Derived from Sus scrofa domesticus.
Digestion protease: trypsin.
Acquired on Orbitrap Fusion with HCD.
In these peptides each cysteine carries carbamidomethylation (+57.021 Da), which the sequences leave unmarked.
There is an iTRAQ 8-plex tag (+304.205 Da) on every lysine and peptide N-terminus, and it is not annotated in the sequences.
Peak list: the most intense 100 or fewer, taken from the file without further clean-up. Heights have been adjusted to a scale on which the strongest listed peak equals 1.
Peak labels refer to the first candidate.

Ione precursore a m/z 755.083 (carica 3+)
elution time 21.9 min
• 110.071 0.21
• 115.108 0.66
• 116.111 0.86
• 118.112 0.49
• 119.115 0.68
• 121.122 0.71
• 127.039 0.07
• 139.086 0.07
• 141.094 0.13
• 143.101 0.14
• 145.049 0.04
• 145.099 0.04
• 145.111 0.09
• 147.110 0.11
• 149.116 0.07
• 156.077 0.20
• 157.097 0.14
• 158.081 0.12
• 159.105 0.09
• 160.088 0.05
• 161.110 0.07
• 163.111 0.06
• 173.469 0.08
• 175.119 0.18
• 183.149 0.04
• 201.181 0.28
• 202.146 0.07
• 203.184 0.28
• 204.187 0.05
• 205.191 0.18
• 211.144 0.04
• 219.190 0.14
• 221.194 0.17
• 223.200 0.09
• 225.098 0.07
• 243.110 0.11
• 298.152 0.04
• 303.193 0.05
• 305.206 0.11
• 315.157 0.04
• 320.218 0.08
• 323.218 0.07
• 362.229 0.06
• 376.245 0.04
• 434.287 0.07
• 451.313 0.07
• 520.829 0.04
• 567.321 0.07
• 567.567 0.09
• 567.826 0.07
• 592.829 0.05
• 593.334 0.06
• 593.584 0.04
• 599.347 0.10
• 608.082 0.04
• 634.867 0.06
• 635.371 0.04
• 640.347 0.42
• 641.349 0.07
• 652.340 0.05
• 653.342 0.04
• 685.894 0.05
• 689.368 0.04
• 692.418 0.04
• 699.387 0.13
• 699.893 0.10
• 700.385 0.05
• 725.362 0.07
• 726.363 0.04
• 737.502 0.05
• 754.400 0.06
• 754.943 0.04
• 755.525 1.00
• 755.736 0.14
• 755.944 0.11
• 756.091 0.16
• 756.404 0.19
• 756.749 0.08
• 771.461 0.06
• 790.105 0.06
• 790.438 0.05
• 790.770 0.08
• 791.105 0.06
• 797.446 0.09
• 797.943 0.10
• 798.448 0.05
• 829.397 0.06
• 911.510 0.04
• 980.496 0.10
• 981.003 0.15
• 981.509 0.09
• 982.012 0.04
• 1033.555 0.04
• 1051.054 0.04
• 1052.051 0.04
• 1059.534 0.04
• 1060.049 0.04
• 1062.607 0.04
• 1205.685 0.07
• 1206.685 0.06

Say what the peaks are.
110.071 is imm(H), 115.108 is reporter ion, 116.111 is reporter ion, 118.112 is reporter ion, 119.115 is reporter ion, 121.122 is reporter ion, 156.077 is y1, 225.098 is y2-H2O, 243.110 is y2, 599.347 is b5 2+, 634.867 is b6 2+, 635.371 is b6 2+ isotope, 652.340 is y6, 653.342 is y6 isotope, 699.387 is b7 2+, 699.893 is b7 2+ isotope, 737.502 is b1, 797.446 is b9-H2O 2+, 797.943 is b9-H2O 2+ isotope, 798.448 is b9-H2O 2+ 2nd isotope, 911.510 is b11 2+

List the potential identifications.
KGHHEAELTPLAQSH [very strong, 99%]

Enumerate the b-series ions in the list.
b1, b5, b6, b7 and b11.

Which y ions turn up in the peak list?
y1, y2 and y6.